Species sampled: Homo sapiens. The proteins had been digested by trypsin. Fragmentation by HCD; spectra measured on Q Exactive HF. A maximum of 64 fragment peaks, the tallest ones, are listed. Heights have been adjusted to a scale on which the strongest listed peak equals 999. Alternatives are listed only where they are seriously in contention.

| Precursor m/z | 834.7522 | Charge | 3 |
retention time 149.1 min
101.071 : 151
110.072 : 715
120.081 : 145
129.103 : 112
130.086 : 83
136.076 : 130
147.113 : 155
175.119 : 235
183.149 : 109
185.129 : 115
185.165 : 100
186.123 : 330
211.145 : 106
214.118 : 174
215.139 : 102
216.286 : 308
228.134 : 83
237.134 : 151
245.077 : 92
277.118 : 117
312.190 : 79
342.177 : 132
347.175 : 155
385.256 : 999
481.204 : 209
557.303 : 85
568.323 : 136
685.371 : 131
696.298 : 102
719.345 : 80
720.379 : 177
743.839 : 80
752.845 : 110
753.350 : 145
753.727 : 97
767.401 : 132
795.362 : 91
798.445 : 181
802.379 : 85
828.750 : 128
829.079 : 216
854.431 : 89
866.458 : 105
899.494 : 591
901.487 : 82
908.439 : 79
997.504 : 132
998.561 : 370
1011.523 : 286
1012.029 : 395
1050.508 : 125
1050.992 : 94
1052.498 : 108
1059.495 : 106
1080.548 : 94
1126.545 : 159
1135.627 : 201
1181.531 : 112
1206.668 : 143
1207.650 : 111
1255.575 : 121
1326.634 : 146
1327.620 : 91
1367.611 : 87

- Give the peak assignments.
  y3 at 385.26; immonium H at 110.07; y8 at 899.49; y18^2 M+1 at 1012.03; y9 at 998.56; y18^2 at 1011.52; y1 at 175.12; p-NH3^3 at 829.08; b4 at 481.20; y10 at 1135.63; y7 at 798.45; immonium Q at 101.07; internal VH at 237.13; b13^2 M+1 at 753.35; y11 at 1206.67; p-H2O^3 at 828.75; b13^2 at 752.85; internal PL-CO at 183.15; internal PL at 211.15; b19^2 at 1059.50; b6 at 696.30; internal TL at 215.14; b19-NH3^2 at 1050.99; b2 at 245.08; b7 at 795.36; y5 at 557.30; b14^2 at 802.38; internal QV at 228.13; b13-H2O^2 at 743.84; b8 at 908.44

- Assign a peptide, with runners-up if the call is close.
  EDVHSQVIC[+57.0215]EVAHVTLQGDPLR
Probability: 99%
Likely co-fragmented peptide: NVQAEEMVEFSSGLK/2 at m/z 834.40, with y1 at 147.11; b2 at 214.12; b3 at 342.18; y8 at 866.46; y9 at 997.50; y10 at 1126.55